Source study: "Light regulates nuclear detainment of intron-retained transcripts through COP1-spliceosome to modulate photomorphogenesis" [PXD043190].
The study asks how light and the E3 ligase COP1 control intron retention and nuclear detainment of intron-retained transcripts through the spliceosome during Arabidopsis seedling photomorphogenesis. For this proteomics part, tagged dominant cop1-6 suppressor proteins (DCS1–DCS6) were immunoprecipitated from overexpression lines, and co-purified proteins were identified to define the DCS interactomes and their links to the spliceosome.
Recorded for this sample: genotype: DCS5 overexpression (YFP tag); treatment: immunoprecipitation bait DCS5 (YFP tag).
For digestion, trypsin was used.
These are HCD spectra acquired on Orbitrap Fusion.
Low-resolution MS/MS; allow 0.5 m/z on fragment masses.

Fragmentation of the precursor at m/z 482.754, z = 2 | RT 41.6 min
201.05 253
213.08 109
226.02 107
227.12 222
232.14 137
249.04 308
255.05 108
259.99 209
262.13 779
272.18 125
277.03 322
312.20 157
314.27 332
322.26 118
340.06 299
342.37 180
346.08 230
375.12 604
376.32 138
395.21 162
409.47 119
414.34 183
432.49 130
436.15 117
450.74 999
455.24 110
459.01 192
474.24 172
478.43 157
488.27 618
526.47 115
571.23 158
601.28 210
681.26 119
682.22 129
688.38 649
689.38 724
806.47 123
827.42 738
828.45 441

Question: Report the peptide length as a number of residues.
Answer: Residue count: 8.

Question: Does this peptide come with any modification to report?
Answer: Yes. What should be reported: oxidation on M1.

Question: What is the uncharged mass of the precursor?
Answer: 963.493 Da, i.e. (m/z − 1.00728) × 2.

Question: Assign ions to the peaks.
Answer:
249.04: a2
262.13: y2
277.03: b2
346.08: b3-H2O
375.12: y3
409.47: y7 2+
488.27: y4
601.28: y5
688.38: y6

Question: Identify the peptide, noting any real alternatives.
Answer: M[Oxidation]ESLLLDK (prob. 0.99)

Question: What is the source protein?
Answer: Protein CASP (CASP, Q9LS42), residues 408 to 415 (other genes whose proteins hold it: 2).

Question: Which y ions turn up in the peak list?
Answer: y2, y3, y4, y5, y6 and y7.

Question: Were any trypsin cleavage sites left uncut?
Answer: None.